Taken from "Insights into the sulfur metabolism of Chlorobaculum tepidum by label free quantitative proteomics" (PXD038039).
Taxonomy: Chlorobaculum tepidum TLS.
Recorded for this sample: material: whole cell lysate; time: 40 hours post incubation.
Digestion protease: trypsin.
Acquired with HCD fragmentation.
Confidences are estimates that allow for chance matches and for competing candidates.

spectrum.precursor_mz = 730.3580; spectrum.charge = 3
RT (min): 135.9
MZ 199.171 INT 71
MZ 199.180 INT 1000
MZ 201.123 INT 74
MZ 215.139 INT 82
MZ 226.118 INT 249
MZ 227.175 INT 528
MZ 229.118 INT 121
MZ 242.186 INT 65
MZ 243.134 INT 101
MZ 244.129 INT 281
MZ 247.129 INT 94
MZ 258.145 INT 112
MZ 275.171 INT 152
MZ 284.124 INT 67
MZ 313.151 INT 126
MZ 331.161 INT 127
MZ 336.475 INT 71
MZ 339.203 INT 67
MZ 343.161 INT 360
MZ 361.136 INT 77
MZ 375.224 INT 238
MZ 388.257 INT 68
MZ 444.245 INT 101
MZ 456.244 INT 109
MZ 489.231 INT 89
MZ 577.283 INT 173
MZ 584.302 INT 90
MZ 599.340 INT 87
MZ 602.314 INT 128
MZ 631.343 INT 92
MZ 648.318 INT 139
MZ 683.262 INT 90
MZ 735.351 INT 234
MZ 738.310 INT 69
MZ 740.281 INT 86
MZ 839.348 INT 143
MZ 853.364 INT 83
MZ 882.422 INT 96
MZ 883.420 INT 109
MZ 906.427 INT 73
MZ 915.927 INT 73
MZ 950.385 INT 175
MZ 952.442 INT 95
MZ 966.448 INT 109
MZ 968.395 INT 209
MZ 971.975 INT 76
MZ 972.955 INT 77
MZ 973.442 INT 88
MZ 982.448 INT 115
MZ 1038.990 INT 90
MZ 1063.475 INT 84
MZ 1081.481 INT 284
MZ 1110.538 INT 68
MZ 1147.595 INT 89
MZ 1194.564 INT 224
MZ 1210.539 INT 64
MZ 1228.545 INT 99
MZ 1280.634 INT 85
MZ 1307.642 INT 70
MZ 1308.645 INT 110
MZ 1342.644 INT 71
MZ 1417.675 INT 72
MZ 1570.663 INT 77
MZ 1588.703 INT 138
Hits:
1. ILETAEDHGIDLFSASDKID (confidence 99%)
Theoretical neutral mass: 2188.0536 Da
Matched intensity: 45%
Bond coverage: 11 of 19
Taxon: Chlorobaculum tepidum
Residues whose order the peaks leave open: E3-H8, S16-D17, I19-D20
Ions assigned:
199.180  a2
227.175  b2
229.118  y2-18
247.129  y2
313.151  int. SDK-18
331.161  int. SDK
361.136  int. SASD
375.224  y3
444.245  int. SDKI
577.283  y5
648.318  y6
735.351  y7
882.422  y8
966.448  b9
971.975  b18^2
972.955  y18-18^2
973.442  y18-17^2
1110.538  y10
1194.564  b11
1280.634  y12
1307.642  b12
1308.645  b12 M+1